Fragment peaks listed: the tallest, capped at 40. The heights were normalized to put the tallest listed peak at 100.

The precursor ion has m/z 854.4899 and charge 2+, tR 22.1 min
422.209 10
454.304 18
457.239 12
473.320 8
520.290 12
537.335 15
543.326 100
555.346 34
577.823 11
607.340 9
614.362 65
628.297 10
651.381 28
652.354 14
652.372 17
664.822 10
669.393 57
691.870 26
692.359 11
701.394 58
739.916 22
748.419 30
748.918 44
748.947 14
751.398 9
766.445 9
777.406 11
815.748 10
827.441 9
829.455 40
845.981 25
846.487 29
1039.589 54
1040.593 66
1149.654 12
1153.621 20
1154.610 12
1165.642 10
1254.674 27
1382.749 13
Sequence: VLLGATNPLQSAPGTIR (confident)
Chemical formula: C75H130N22O23
Precursor mass error: -1.6 ppm
Matched intensity: 83%
Backbone bonds with an ion: 10 of 16
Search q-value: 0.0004
Protein match: Nucleoside diphosphate kinase (DAPK24_000780, A0AAV5QW88)
Residues: 89-105
Neutral mass: 1706.965 Da
Stretches of unproven order: V1-L2, G4-A5, P13-R17
Peak identities: b5+ at 454.304, y10++ at 520.290, b6-H2O+ at 537.335, y5+ at 543.326, b6+ at 555.346, y6+ at 614.362, b7-H2O+ at 651.381, b7-NH3+ at 652.372, b7+ at 669.393, y14++ at 691.870, y7+ at 701.394, y15-NH3++ at 739.916, y15++ at 748.419, y15++ M+1 at 748.918, b8+ at 766.445, y8+ at 829.455, precursor-NH3++ at 845.981, precursor-NH3++ M+1 at 846.487, y10+ at 1039.589, y10+ M+1 at 1040.593, y11+ at 1153.621, b12+ at 1165.642, y12+ at 1254.674, y14+ at 1382.749

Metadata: Organisms in this study: Pichia kudriavzevii and Pichia kluyveri. Conditions of this sample: material: cells from culture; treatment: mono-culture. Proteolysis was carried out with trypsin. These spectra were measured on timsTOF Pro.